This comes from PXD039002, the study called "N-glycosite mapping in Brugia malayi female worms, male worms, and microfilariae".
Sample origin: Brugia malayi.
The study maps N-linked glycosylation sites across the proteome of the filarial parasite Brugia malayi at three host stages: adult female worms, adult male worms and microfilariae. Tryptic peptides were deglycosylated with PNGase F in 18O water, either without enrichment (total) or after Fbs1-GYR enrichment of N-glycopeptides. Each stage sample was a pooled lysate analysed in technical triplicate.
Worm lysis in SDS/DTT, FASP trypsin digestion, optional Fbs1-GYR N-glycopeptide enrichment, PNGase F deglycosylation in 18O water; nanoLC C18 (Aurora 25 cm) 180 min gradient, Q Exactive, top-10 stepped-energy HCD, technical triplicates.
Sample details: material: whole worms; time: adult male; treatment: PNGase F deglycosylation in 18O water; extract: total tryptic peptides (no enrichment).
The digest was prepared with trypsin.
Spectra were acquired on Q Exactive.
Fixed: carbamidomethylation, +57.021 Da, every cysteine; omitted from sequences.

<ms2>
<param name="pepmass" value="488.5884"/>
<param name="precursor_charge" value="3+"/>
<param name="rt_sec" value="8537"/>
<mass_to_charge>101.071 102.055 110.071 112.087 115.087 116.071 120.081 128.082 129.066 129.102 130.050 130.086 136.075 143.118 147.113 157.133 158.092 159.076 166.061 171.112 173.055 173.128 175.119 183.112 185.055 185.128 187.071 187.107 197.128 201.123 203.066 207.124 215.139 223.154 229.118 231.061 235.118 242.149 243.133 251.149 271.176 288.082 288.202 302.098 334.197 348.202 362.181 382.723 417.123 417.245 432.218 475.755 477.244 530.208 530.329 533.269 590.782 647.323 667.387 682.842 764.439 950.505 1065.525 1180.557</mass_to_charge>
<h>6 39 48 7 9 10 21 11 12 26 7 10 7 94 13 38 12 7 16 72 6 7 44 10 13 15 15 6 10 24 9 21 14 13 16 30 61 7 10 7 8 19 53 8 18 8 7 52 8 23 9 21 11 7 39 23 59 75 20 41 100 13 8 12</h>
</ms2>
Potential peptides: {"VALDDGEPHIELR": "99%"}
Modifications: none
Error: +1.2 ppm
Backbone bonds with an ion: 11 of 12
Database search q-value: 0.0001
Order not fixed by the main ion series: G6-E7
Fragment matches: y1 at 175.119 | y2 at 288.202 | y3 at 417.245 | y4 at 530.329 | y5 at 667.387 | y5 2+ at 334.197 | y6 at 764.439 | y6 2+ at 382.723 | y8 at 950.505 | y8 2+ at 475.755 | y9 at 1065.525 | y9 2+ at 533.269 | y10 at 1180.557 | y10 2+ at 590.782 | y11 2+ at 647.323 | y12 2+ at 682.842 | b2 at 171.112 | y1-NH3 at 158.092 | y2-NH3 at 271.176 | a2 at 143.118 | internal AL-CO at 157.133 | internal GE-CO at 159.076 | internal DG at 173.055 | internal AL at 185.128 | internal GE at 187.071 | internal LD-CO at 201.123 | internal DD-CO at 203.066 | internal PH-CO at 207.124 | internal IE-CO at 215.139 | internal HI-CO at 223.154 | internal LD at 229.118 | internal DD at 231.061 | internal PH at 235.118 | internal IE at 243.133 | internal HI at 251.149 | internal DDG at 288.082 | internal DGE at 302.098 | internal PHI at 348.202 | internal DDGE at 417.123 | internal EPHI at 477.244 | Imm-E at 102.055 | Imm-H at 110.071 | Imm-R-NH3 at 112.087